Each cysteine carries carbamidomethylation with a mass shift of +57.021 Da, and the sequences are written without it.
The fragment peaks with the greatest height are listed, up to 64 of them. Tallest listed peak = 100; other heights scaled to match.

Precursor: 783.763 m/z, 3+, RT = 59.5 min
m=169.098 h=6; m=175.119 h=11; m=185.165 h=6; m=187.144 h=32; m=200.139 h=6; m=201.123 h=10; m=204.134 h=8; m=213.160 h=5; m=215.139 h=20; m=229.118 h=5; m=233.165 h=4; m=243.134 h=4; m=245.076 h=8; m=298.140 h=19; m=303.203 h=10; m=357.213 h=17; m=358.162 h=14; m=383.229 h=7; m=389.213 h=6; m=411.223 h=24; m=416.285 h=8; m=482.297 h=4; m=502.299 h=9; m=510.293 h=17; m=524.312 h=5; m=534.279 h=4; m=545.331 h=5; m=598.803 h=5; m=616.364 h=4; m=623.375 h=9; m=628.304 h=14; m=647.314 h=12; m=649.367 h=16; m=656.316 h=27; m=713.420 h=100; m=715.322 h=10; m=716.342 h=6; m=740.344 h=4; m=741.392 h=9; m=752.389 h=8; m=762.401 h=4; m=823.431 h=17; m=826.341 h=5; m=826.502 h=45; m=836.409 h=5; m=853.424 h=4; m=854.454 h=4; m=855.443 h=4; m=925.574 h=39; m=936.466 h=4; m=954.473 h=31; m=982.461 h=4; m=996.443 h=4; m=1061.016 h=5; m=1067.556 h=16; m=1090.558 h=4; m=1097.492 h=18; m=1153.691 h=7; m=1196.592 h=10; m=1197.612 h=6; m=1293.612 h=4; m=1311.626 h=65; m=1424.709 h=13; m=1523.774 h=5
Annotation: 169.098: int PA, 185.165: int IV-CO, 187.144: a2, 201.123: int DI-CO, 204.134: y2, 213.160: int IV, 215.139: b2, 229.118: int DI, 243.134: int LE, 245.076: int ED, 298.140: int PAE, 303.203: y3, 357.213: y7++, 358.162: int LED, 411.223: int LPAE, 416.285: y4, 510.293: int PAEIV, 534.279: b10++, 545.331: y5, 598.803: b11++, 616.364: y6, 647.314: b12-H2O++, 656.316: b12++, 713.420: y7, 752.389: b7, 823.431: b8, 826.502: y8, 925.574: y9, 936.466: b9-H2O, 954.473: b9, 1067.556: b10, 1153.691: y11, 1196.592: b11, 1293.612: b12-H2O, 1311.626: b12, 1424.709: b13, 1523.774: b14
Proposed sequence: TLTAVHEAMLEDIVLPAEIVGK - 99%
Monoisotopic mass: 2348.2661 Da | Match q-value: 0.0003 | Order taken from the database: T1-L2, T3-E7, G21-K22

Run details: Digestion of the proteins employed trypsin. Acquired on Q Exactive HF.